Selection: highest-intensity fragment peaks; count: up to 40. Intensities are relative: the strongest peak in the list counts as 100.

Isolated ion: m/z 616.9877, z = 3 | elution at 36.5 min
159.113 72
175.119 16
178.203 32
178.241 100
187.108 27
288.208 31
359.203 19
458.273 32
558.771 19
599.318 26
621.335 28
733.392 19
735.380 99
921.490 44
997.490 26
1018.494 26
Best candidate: SVGGVATEINSVNYVSPR [probable]
Mods: none; Theoretical neutral mass: 1847.9377 Da; Error: +1.9 ppm; Intensity explained: 63%; Cleavages seen: 7 of 17
Fragment ions: a2 = 159.113 | y1 = 175.119 | b2 = 187.108 | y3 = 359.203 | y4 = 458.273 | y5 = 621.335 | y6 = 735.380 | y8 = 921.490 | b11-H2O = 997.490 | y9-NH3 = 1018.494

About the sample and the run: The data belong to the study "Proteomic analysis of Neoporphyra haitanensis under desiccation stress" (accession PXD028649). Species: Pyropia haitanensis. Experimental condition: material: thalli; treatment: hydrated (control). The digest was prepared with trypsin. Mass spectrometer: Orbitrap Fusion Lumos. Fragmentation method: HCD.